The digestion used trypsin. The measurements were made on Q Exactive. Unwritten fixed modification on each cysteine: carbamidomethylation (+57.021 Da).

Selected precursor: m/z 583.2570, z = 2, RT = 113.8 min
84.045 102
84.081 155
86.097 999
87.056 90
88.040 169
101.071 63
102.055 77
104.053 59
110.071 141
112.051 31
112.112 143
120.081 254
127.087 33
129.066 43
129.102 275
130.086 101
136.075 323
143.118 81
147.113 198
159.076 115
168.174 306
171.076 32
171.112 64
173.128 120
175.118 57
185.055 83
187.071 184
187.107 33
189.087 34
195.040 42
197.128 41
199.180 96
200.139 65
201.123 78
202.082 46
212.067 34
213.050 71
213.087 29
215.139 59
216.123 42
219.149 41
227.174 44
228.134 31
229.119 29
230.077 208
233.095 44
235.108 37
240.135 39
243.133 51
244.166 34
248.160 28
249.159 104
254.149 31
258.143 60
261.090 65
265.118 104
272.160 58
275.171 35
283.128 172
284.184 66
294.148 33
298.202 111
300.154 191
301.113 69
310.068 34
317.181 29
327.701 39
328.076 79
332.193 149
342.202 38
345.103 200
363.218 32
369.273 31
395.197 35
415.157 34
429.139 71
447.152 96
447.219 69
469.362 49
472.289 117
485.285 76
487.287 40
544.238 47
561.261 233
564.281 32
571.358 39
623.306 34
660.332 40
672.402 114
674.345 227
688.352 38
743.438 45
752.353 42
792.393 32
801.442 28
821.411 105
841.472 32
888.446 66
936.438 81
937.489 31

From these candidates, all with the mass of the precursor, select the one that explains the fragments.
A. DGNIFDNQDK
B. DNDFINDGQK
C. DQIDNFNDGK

B, which is DNDFINDGQK. Matched b and y ions stand at 1 for A, 10 for B and 1 for C.

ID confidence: fairly high, 90%
Explained peaks: 86.097 -> imm L/I, 129.102 -> y1-H2O, 120.081 -> imm F, 561.261 -> y5, 674.345 -> y6, 230.077 -> b2, 345.103 -> b3, 147.113 -> y1, 88.040 -> a1, 84.081 -> imm K-NH3, 332.193 -> y3, 821.411 -> y7, 84.045 -> imm Q-NH3, 130.086 -> y1-NH3, 87.056 -> imm N, 936.438 -> y8, 328.076 -> b3-NH3, 213.050 -> b2-NH3, 447.219 -> y4, 101.071 -> imm Q, 258.143 -> y2-NH3, 544.238 -> y5-NH3, 202.082 -> a2, 275.171 -> y2, 212.067 -> b2-H2O, 415.157 -> int. NDGQ
Looks chimeric with: DANLEEVTM(+15.99)K, 2+, precursor 583.27. Ions: 187.071 -> b2, 294.148 -> y2, 301.113 -> b3, 395.197 -> y3, 623.306 -> y5, 752.353 -> y6